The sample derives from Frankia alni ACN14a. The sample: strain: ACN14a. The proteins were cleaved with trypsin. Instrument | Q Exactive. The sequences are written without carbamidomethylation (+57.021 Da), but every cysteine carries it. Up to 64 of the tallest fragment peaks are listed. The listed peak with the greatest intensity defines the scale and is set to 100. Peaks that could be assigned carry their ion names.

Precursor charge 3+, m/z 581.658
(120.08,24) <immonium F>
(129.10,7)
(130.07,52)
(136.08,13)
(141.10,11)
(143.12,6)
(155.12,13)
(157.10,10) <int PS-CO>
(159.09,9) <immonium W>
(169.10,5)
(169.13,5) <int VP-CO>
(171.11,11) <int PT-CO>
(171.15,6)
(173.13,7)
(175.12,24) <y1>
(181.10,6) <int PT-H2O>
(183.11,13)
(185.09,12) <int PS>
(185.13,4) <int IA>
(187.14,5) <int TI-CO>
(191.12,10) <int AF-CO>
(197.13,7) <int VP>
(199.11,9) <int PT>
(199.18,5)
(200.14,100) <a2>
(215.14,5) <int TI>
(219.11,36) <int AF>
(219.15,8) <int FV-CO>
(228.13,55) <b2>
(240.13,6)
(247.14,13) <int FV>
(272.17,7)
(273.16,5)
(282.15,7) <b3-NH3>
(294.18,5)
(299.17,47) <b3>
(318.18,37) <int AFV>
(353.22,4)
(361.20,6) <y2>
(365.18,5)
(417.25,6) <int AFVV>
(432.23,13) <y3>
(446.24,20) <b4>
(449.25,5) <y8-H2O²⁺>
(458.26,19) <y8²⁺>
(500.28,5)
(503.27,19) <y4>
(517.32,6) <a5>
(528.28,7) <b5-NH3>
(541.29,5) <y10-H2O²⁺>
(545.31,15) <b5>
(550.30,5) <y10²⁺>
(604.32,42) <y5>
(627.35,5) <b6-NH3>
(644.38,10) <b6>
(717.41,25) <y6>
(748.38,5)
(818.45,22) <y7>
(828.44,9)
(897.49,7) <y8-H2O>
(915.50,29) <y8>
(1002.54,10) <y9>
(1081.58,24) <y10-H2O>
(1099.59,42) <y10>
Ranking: {"NIAFVVPSPTITAAWR": 0.99}
Mods: none
Share of listed intensity explained: 81%
Backbone bonds with an ion: 14 of 15
Protein match: Isochorismatase-like domain-containing protein (FRAAL3166, Q0RKZ5)
Order taken from the database: N1-I2